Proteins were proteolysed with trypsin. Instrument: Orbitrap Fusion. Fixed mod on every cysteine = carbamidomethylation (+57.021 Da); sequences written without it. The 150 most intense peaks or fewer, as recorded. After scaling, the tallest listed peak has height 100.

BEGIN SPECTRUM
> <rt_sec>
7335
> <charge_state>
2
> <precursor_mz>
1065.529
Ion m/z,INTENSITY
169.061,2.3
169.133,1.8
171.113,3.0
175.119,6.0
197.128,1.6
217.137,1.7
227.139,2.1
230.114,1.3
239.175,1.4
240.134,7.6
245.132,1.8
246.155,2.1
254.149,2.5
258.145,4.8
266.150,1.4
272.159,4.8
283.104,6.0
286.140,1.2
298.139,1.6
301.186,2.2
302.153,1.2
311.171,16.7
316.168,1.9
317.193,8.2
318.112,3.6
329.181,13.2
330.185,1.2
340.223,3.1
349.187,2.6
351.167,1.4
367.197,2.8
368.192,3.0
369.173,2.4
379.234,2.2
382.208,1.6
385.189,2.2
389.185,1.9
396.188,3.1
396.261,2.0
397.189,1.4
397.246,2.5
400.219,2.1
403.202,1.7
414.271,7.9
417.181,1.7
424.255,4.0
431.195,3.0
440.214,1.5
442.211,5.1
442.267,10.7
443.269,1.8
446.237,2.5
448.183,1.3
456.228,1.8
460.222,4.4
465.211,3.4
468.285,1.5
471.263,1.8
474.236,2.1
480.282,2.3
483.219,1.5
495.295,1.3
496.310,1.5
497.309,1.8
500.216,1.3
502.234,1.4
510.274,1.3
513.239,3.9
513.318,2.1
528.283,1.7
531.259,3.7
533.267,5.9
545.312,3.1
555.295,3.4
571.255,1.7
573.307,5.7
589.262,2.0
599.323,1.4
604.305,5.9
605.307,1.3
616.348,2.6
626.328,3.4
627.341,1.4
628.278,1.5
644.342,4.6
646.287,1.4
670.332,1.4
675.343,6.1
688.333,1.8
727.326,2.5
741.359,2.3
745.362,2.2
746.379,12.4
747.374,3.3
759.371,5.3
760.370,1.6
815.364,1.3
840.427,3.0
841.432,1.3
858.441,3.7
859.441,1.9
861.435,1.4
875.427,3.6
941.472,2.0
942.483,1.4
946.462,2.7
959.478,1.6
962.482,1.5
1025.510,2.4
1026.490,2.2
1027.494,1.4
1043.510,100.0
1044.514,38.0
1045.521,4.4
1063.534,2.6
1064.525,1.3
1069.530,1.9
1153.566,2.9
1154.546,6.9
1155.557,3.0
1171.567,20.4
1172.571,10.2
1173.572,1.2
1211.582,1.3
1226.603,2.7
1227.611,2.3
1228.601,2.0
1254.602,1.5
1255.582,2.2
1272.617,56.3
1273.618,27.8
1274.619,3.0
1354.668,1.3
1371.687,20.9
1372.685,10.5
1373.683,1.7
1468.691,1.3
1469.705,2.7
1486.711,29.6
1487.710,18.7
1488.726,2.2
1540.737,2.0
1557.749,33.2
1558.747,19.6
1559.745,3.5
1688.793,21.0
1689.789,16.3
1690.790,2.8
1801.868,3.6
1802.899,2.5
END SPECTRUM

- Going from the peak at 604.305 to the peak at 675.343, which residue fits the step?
  A gap of 71.038 fits alanine (A), residue mass 71.037.

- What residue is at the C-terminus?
  Arginine, i.e. R.

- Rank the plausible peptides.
  GLSALMADVTQPAEAAASEAAR (99%)

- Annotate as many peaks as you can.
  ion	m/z
b2+	171.113
y1+	175.119
int LM-CO	217.137
int TQ	230.114
b3-H2O+	240.134
int LM	245.132
y2+	246.155
int LSA-H2O	254.149
b3+	258.145
int LSA	272.159
int ADV	286.140
int PAE	298.139
a4+	301.186
b4-H2O+	311.171
int ALM	316.168
y3+	317.193
int MAD	318.112
b4+	329.181
b4+ isotope	330.185
int SALM	403.202
a5+	414.271
int MADV	417.181
b5-H2O+	424.255
int LMAD	431.195
int PAEAA	440.214
b5+	442.267
b5+ isotope	443.269
y4+	446.237
y5+	533.267
a6+	545.312
b6-H2O+	555.295
b6+	573.307
y6+	604.305
y6+ isotope	605.307
a7+	616.348
b7-H2O+	626.328
b7+	644.342
y7+	675.343
b8-H2O+	741.359
y8+	746.379
b8+	759.371
b8+ isotope	760.370
b9-H2O+	840.427
b9-H2O+ isotope	841.432
b9+	858.441
b9+ isotope	859.441
y9+	875.427
b10-H2O+	941.472
b10-H2O+ isotope	942.483
y10+	946.462
b10+	959.478
y11-H2O+	1025.510
y11-NH3+	1026.490
y11-NH3+ isotope	1027.494
y11+	1043.510
y11+ isotope	1044.514
y11+ 2nd isotope	1045.521
b11-H2O+	1069.530
y12-H2O+	1153.566
y12-NH3+	1154.546
y12-NH3+ isotope	1155.557
y12+	1171.567
y12+ isotope	1172.571
y12+ 2nd isotope	1173.572
y13-H2O+	1254.602
y13-NH3+	1255.582
y13+	1272.617
y13+ isotope	1273.618
y13+ 2nd isotope	1274.619
y14-NH3+	1354.668
y14+	1371.687
y14+ isotope	1372.685
y14+ 2nd isotope	1373.683
y15-H2O+	1468.691
y15+	1486.711
y15+ isotope	1487.710
y15+ 2nd isotope	1488.726
y16+	1557.749
y16+ isotope	1558.747
y16+ 2nd isotope	1559.745
y17+	1688.793
y17+ isotope	1689.789
y17+ 2nd isotope	1690.790
y18+	1801.868

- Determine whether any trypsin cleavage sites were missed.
  The peptide contains none.